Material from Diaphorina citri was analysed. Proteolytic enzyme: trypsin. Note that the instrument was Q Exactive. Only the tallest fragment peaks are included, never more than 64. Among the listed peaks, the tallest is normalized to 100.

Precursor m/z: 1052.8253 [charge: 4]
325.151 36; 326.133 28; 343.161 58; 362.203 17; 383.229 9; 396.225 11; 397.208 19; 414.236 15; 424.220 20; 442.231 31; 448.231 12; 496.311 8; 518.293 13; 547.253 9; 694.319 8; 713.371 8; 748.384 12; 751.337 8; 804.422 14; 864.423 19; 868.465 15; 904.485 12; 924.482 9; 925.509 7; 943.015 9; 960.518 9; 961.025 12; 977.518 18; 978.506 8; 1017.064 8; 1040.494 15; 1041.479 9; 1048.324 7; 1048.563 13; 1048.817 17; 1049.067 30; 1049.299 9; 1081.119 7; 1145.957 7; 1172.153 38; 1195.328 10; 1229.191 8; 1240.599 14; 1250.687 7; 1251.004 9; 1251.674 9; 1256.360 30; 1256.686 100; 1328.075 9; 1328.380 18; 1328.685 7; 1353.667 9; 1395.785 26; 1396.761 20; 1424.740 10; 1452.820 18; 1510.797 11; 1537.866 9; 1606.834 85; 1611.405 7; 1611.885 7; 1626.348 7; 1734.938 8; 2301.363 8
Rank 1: QVDVPSFSGAFGILPNHVPTLAILKPGVITVYETEGVSQK (90%)
Monoisotopic mass: 4207.2569 Da
Precursor mass error: +3.6 ppm
Precursor neutral mass: 4207.272 Da
Fragment ions: {"b(3)-H2O": 325.151, "b(3)-NH3": 326.133, "b(3)": 343.161, "y(3)": 362.203, "int. PTLA": 383.229, "a(4)": 414.236, "b(4)-H2O": 424.220, "b(4)": 442.231, "int. PNHV": 448.231, "int. PTLAI": 496.311, "y(5)": 518.293, "int. PSFSGA": 547.253, "y(7)": 748.384, "b(18)-H2O(2+)": 924.482, "y(9)": 1040.494, "parent-H2O(4+)": 1048.324, "parent-NH3(4+)": 1048.563, "parent-NH3(4+) isotope": 1048.817, "parent-NH3(4+) 2nd isotope": 1049.067, "y(33)(3+)": 1145.957, "y(22)(2+)": 1172.153, "y(11)": 1240.599, "y(36)(3+)": 1256.360, "y(36)(3+) isotope": 1256.686, "y(12)": 1353.667, "y(26)(2+)": 1395.785, "y(15)": 1606.834, "y(16)": 1734.938}